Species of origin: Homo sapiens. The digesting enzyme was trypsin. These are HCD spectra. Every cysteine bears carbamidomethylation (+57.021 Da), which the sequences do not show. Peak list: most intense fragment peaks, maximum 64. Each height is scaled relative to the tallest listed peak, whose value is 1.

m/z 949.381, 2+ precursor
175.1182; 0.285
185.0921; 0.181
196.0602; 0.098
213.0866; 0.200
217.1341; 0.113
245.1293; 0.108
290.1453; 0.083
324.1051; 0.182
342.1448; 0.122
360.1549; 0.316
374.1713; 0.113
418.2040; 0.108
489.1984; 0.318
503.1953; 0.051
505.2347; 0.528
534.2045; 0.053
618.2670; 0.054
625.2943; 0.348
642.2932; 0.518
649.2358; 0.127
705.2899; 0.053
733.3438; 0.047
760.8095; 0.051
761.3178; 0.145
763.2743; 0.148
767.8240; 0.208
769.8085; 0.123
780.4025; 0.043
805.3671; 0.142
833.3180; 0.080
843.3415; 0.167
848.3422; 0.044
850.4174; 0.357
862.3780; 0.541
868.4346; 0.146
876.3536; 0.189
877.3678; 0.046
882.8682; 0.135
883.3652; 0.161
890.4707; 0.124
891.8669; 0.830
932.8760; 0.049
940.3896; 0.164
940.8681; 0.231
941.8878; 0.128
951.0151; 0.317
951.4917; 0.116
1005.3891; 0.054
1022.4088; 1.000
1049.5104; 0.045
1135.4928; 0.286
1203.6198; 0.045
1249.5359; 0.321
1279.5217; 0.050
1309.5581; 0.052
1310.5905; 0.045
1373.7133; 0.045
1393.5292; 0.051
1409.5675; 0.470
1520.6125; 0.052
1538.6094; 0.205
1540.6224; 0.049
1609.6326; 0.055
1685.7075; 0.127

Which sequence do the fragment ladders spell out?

Precursor neutral mass is 1896.747 Da (m/z 949.381, charge state 2+).

y series (read from the C-terminus; start 19.018, water plus a proton):
y1 175.1182: +156.1004 = R
y2 290.1453: +115.0271 = D
y3 418.2040: +128.0587 = Q
y4 505.2347: +87.0307 = S
y5 642.2932: +137.0585 = H
y7 862.3780: +220.0848 = a gap (could be G + Y, in either order)
y8 1022.4088: +160.0308 = C(+57.02)
y9 1135.4928: +113.0840 = L/I
y10 1249.5359: +114.0431 = N
y11 1409.5675: +160.0316 = C(+57.02)
y12 1538.6094: +129.0419 = E
End of the y ladder to MH+: 359.15 = an unassigned stretch

The b ions, taken from the N-terminus, build up from a proton (1.007):
b2 213.0866: +212.0793 = a gap (could be D + P, in either order)
b3 360.1549: +147.0683 = F
b4 489.1984: +129.0435 = E
b6 763.2743: +274.0759 = a gap (could be C(+57.02) + N, in either order)
b7 876.3536: +113.0793 = L/I
b ion 1393.5292: +517.1756 = an unassigned stretch

Sequence with mass gaps: (212.0793 Da)FECNLC(220.0848 Da)HSQDR. I and L are not distinguished.

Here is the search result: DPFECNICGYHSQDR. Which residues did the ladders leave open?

- DP: calculated 212.080, observed 212.0793
- GY: calculated 220.085, observed 220.0848
The whole peptide comes to 1896.752 Da, against 1896.747 measured.

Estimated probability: 0.99
Interpreted peaks: y(1) 175.1182 | a(2) 185.0921 | b(2) 213.0866 | int PF-CO 217.1341 | int PF 245.1293 | y(2) 290.1453 | b(3)-H2O 342.1448 | b(3) 360.1549 | int PFE 374.1713 | y(3) 418.2040 | b(4) 489.1984 | y(8)-NH3(2+) 503.1953 | y(4) 505.2347 | int PFEC 534.2045 | y(5) 642.2932 | y(11)(2+) 705.2899 | y(12)-H2O(2+) 760.8095 | b(6) 763.2743 | y(12)(2+) 769.8085 | y(13)(2+) 843.3415 | y(7) 862.3780 | b(7) 876.3536 | y(14)-H2O(2+) 882.8682 | y(14)-H2O(2+)+i 883.3652 | y(14)(2+) 891.8669 | precursor-NH3(2+) 940.8681 | y(8)-NH3 1005.3891 | y(8) 1022.4088 | y(9) 1135.4928 | y(10) 1249.5359 | b(11) 1393.5292 | y(11) 1409.5675 | y(12) 1538.6094